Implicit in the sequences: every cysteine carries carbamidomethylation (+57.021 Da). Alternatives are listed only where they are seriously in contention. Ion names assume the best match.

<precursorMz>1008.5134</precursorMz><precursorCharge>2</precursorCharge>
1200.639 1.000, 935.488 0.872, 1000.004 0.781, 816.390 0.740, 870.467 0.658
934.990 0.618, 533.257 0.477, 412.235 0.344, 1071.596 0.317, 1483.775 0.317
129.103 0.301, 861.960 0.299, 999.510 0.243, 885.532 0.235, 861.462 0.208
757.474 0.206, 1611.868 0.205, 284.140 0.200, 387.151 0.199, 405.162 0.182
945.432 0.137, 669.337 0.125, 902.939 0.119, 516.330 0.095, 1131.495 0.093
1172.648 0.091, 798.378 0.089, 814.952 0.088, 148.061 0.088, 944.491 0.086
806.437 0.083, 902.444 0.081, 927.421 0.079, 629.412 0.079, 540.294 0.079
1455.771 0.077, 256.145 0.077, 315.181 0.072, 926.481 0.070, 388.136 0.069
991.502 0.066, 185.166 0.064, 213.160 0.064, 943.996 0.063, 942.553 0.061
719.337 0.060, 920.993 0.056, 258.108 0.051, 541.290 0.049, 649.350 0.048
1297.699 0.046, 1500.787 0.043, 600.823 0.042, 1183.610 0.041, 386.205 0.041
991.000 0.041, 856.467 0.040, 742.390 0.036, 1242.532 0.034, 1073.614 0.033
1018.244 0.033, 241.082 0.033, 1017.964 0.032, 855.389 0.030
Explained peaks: 148.061: y1 | 405.162: y3 | 533.257: y4 | 719.337: y5 | 816.390: y6 | 945.432: y7 | 1131.495: y9 | 902.444: y14^2 | 213.160: b2 | 516.330: b4 | 629.412: b5 | 757.474: b6 | 885.532: b7 | 942.553: b8 | 1071.596: b9 | 1200.639: b10 | 600.823: b10^2 | 1297.699: b11 | 649.350: b11^2 | 1483.775: b12 | 742.390: b12^2 | 1611.868: b13 | 806.437: b13^2 | 870.467: b14^2 | 934.990: b15^2 | 387.151: y3-18 | 388.136: y3-17 | 798.378: y6-18 | 927.421: y7-18 | 1242.532: y10-17 | 1183.610: b10-17 | 861.462: b14-18^2 | 861.960: b14-17^2 | 926.481: b15-17^2 | 185.166: a2 | 1172.648: a10 | 1455.771: a12 | 999.510: p-18^2 | 1000.004: p-17^2 | 256.145: PW-28 internal | 258.108: QE internal | 284.140: PW internal | 315.181: WK internal | 386.205: KQE internal | 412.235: PWK internal | 540.294: PWKQ internal | 669.337: PWKQE internal | 902.939: y14^2 iso1 | 935.488: b15^2 iso1
What it could be: {"VIFRLQQGEEPWKQEE": "99%"}
Modifications: none
Mass error: +0.5 ppm
Share of listed intensity explained: 91%
Bond coverage: 13 of 15
Neutral mass: 2015.012 Da
Residues whose order the peaks leave open: V1-I2, F3-R4

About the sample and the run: Recorded for this sample: run type: standard. Frag. method: HCD. No biological sample was used; the peptides were synthesised.